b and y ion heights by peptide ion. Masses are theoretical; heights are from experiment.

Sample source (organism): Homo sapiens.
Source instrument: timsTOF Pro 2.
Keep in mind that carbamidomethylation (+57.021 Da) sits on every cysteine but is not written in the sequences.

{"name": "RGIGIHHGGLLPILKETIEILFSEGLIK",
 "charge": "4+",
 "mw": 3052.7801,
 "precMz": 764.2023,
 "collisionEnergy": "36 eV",
 "ions": {"386.2223": [77.8, "b7 2+"],"443.2437": [100.0, "b9 2+"],"497.3195": [52.7, "b5"],"499.7858": [89.2, "b10 2+"],"556.3278": [80.9, "b11 2+"],"634.3784": [43.1, "b6"],"646.3770": [41.3, "y6"],"661.3962": [81.4, "b13 2+"],"717.9382": [57.5, "b14 2+"],"781.9857": [68.3, "b15 2+"],"793.4454": [25.8, "y7"],"810.4664": [61.7, "y14 2+"],"846.5070": [27.0, "b16 2+"],"906.5295": [38.3, "y8"],"1019.6136": [99.4, "y9"],"1148.6561": [37.1, "y10"],"1261.7402": [16.8, "y11"]}}

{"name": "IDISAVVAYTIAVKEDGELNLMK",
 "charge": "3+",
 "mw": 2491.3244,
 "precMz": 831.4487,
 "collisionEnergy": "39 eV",
 "ions": {"342.2024": [47.0, "b3"],"429.2344": [58.4, "b4"],"500.2715": [37.6, "b5"],"588.8001": [34.2, "y10 2+"],"599.3399": [21.8, "b6"],"638.3343": [24.3, "y11 2+"],"804.4284": [38.1, "y7"],"844.9589": [19.3, "b16 2+"],"862.4504": [64.4, "y15 2+"],"873.4697": [24.8, "b17 2+"],"897.9689": [61.4, "y16 2+"],"919.4553": [65.8, "y8"],"932.5088": [33.2, "b9"],"937.9909": [46.5, "b18 2+"],"947.5032": [100.0, "y17 2+"],"994.5330": [28.7, "b19 2+"],"997.0374": [40.1, "y18 2+"],"1032.5559": [50.0, "y19 2+"],"1033.5564": [52.5, "b10"],"1048.4979": [22.3, "y9"],"1076.0719": [62.9, "y20 2+"],"1176.5929": [36.6, "y10"],"1190.1274": [8.9, "y22 2+"],"1316.7460": [45.6, "b13"],"1346.6985": [18.8, "y12"]}}

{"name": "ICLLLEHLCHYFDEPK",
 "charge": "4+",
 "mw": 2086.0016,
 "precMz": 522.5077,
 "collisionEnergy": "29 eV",
 "ions": {"244.1656": [100.0, "y2"],"274.1220": [61.1, "b2"],"387.2061": [55.7, "b3"],"440.2415": [59.5, "b7 2+"],"468.2165": [28.1, "y7 2+"],"635.3035": [68.1, "y5"],"673.3033": [83.8, "y10 2+"],"737.8246": [61.1, "y11 2+"],"742.4167": [38.4, "b6"],"794.3666": [55.1, "y12 2+"],"798.3668": [50.3, "y6"],"800.3942": [39.5, "b12 2+"],"850.9087": [55.1, "y13 2+"],"857.9077": [29.7, "b13 2+"],"907.4507": [69.2, "y14 2+"],"935.4258": [49.7, "y7"],"1095.4564": [22.2, "y8"],"1152.5905": [49.2, "b9"],"1208.5405": [33.0, "y9"],"1345.5994": [32.4, "y10"]}}

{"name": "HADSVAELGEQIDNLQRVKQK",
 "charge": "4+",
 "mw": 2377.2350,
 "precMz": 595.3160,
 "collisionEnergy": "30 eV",
 "ions": {"209.1033": [27.4, "b2"],"275.1714": [13.5, "y2"],"291.1375": [29.4, "b6 2+"],"355.6588": [23.4, "b7 2+"],"393.7509": [21.8, "y6 2+"],"411.1623": [42.1, "b4"],"412.2009": [15.8, "b8 2+"],"440.7116": [27.1, "b9 2+"],"502.3347": [12.2, "y4"],"507.3144": [18.5, "y8 2+"],"510.2307": [39.9, "b5"],"564.8278": [21.6, "y9 2+"],"581.2678": [77.7, "b6"],"621.3699": [29.2, "y10 2+"],"658.4359": [14.4, "y5"],"683.3177": [13.2, "b13 2+"],"685.3992": [70.9, "y11 2+"],"710.3104": [100.0, "b7"],"749.9205": [17.0, "y12 2+"],"778.4312": [43.7, "y13 2+"],"786.4944": [19.6, "y6"],"823.3945": [18.0, "b8"],"834.9732": [26.1, "y14 2+"],"880.4159": [9.1, "b9"],"899.4945": [24.3, "y15 2+"],"935.0131": [11.9, "y16 2+"],"984.5472": [9.7, "y17 2+"],"1009.4585": [14.0, "b10"],"1128.6484": [15.5, "y9"],"1137.5171": [8.4, "b11"]}}

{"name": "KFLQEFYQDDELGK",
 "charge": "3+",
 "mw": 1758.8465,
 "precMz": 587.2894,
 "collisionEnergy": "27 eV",
 "ions": {"317.2183": [65.7, "y3"],"323.6816": [58.3, "b5 2+"],"389.2547": [5.4, "b3"],"397.2158": [72.6, "b6 2+"],"402.6903": [50.5, "y7 2+"],"446.2609": [27.0, "y4"],"478.7475": [46.1, "b7 2+"],"484.2220": [58.3, "y8 2+"],"517.3133": [35.3, "b4"],"561.2878": [85.8, "y5"],"622.2775": [28.9, "y10 2+"],"646.3559": [100.0, "b5"],"676.3148": [93.1, "y6"],"686.3068": [55.4, "y11 2+"],"722.3250": [84.3, "b11 2+"],"742.8488": [49.0, "y12 2+"],"793.4243": [51.5, "b6"],"804.3734": [96.1, "y7"],"807.3777": [41.2, "b13 2+"],"956.4876": [37.3, "b7"],"967.4367": [64.2, "y8"],"1084.5463": [4.9, "b8"],"1114.5051": [52.4, "y9"],"1199.5731": [16.2, "b9"]}}

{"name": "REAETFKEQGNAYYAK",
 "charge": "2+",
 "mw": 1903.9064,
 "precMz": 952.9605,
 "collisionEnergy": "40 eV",
 "ions": {"734.3468": [63.6, "b6"],"862.4418": [25.0, "b7"],"914.4366": [100.0, "y8"],"991.4843": [89.8, "b8"],"1043.4792": [48.9, "y9"],"1119.5430": [94.3, "b9"],"1318.6426": [59.1, "y11"]}}

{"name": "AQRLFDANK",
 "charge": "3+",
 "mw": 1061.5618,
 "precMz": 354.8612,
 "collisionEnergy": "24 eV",
 "ions": {"332.1928": [100.0, "y3"],"356.2041": [34.5, "b3"],"401.7140": [67.2, "b7 2+"],"447.2198": [52.5, "y4"],"469.2881": [55.4, "b4"],"496.2696": [75.7, "y8 2+"],"594.2882": [35.0, "y5"],"707.3723": [42.9, "y6"],"731.3835": [32.8, "b6"]}}

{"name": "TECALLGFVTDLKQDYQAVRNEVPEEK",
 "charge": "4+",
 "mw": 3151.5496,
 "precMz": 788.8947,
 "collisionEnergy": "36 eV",
 "ions": {"231.0975": [36.4, "b2"],"276.1554": [46.1, "y2"],"391.1282": [66.4, "b3"],"405.1980": [34.0, "y3"],"462.1653": [53.9, "b4"],"502.2508": [100.0, "y4"],"575.2494": [54.6, "b5"],"601.3192": [26.7, "y5"],"688.3334": [17.0, "b6"],"731.3702": [50.2, "y12 2+"],"745.3549": [37.6, "b7"],"788.8837": [70.0, "y13 2+"],"788.9056": [70.8, "b14 2+"],"852.9130": [39.3, "y14 2+"],"991.4918": [65.6, "b9"],"1081.5398": [32.8, "y18 2+"],"1131.0741": [41.7, "y19 2+"],"1207.5664": [18.6, "b11"],"1233.1190": [23.1, "y21 2+"]}}

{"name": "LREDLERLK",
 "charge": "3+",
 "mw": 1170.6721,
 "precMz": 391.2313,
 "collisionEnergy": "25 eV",
 "ions": {"257.6346": [23.5, "b4 2+"],"270.1924": [8.7, "b2"],"329.7159": [18.8, "y5 2+"],"399.2350": [22.3, "b3"],"416.2980": [29.3, "y3"],"451.7507": [14.8, "y7 2+"],"456.7485": [38.0, "b7 2+"],"513.2905": [13.6, "b8 2+"],"514.2620": [100.0, "b4"],"529.8013": [31.4, "y8 2+"],"545.3406": [71.7, "y4"],"627.3461": [31.2, "b5"],"658.4246": [12.0, "y5"],"756.3887": [22.7, "b6"],"773.4516": [15.6, "y6"],"902.4942": [14.0, "y7"],"912.4897": [14.3, "b7"]}}

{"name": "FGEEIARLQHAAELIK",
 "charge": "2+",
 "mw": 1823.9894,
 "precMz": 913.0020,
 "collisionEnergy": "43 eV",
 "ions": {"502.3235": [100.0, "y4"],"644.3978": [75.0, "y6"],"803.4046": [67.4, "b7"],"916.4887": [63.0, "b8"],"1181.6062": [21.7, "b10"],"1452.7230": [71.7, "b13"],"1565.8071": [63.0, "b14"]}}

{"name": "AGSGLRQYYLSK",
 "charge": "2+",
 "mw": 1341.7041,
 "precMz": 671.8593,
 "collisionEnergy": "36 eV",
 "ions": {"234.1448": [76.0, "y2"],"347.2289": [76.0, "y3"],"510.2922": [68.2, "y4"],"542.3045": [71.9, "b6"],"670.3631": [33.9, "b7"],"673.3555": [14.1, "y5"],"801.4141": [6.2, "y6"],"833.4265": [79.7, "b8"],"957.5153": [33.9, "y7"],"996.4897": [100.0, "b9"],"1070.5994": [33.3, "y8"],"1109.5739": [87.5, "b10"],"1196.6058": [43.2, "b11"],"1214.6528": [6.2, "y10"]}}

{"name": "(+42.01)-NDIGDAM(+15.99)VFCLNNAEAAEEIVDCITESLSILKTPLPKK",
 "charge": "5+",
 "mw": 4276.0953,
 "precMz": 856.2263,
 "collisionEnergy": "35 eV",
 "ions": {"372.2605": [45.2, "y3"],"519.3577": [67.5, "y9 2+"],"582.3973": [42.7, "y5"],"619.4158": [45.8, "y11 2+"],"662.9318": [29.3, "y12 2+"],"683.4451": [44.6, "y6"],"727.4531": [63.0, "y13 2+"],"777.9769": [79.0, "y14 2+"],"834.5189": [75.8, "y15 2+"],"914.5342": [69.4, "y16 2+"],"972.0477": [100.0, "y17 2+"],"1021.5819": [49.7, "y18 2+"],"1078.1240": [70.1, "y19 2+"],"1142.6453": [54.2, "y20 2+"],"1207.1665": [47.1, "y21 2+"],"1278.2036": [73.2, "y23 2+"]}}

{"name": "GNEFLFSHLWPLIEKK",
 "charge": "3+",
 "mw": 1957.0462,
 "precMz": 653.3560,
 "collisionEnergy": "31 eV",
 "ions": {"301.1143": [52.0, "b3"],"364.2393": [68.9, "y6 2+"],"404.2504": [27.8, "y3"],"448.1827": [100.0, "b4"],"517.3344": [35.5, "y4"],"561.2667": [25.0, "b5"],"625.8664": [48.4, "y10 2+"],"630.4185": [31.4, "y5"],"699.4006": [85.1, "y11 2+"],"721.3668": [25.0, "b12 2+"],"727.4713": [56.4, "y6"],"755.9427": [69.8, "y12 2+"],"829.4769": [52.8, "y13 2+"],"893.9982": [49.2, "y14 2+"],"913.5505": [28.6, "y7"],"1026.6346": [43.6, "y8"],"1045.5101": [23.8, "b9"],"1163.6935": [17.7, "y9"],"1231.5895": [11.3, "b10"],"1250.7256": [18.1, "y10"],"1397.7939": [24.2, "y11"]}}